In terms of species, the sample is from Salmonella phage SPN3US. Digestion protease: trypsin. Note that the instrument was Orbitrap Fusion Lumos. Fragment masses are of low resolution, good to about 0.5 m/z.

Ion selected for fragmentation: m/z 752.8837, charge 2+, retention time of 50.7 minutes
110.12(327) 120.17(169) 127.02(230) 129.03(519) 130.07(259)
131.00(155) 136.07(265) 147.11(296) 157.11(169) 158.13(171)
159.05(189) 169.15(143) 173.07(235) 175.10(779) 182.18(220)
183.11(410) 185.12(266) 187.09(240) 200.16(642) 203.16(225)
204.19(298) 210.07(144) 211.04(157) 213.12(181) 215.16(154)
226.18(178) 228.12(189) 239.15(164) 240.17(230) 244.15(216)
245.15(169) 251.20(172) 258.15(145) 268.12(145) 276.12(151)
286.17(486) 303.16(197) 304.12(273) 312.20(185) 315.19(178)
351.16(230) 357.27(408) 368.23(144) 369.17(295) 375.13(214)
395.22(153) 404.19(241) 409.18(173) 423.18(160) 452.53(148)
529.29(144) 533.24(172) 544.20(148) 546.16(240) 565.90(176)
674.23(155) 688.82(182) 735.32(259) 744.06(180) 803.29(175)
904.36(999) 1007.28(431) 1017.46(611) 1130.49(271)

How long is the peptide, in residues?
It has 13 residues.

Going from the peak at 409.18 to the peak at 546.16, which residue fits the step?
A residue mass of 137.06, that of histidine (H), matches the observed gap of 136.98.

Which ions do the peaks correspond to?
175.10 → y1+ +R
409.18 → y3+ +YA
546.16 → y4+ +H
674.23 → y5+ +Q
803.29 → y6+ +E
904.36 → y7+ +T
1017.46 → y8+ +I
1130.49 → y9+ +L
565.90 → y9++
203.16 → b2+ +AM
304.12 → b3+ +T
375.13 → b4+ +A
157.11 → y1-H2O+
228.12 → y2-H2O+
185.12 → b2-H2O+
286.17 → b3-H2O+
276.12 → a3+
744.06 → p-H2O++
110.12 → imm. H
136.07 → imm. Y

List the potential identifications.
AMTALITEQHYAR
Assignment confidence: 99%

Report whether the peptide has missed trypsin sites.
Missed cleavages: none.

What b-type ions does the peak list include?
b2, b3 and b4.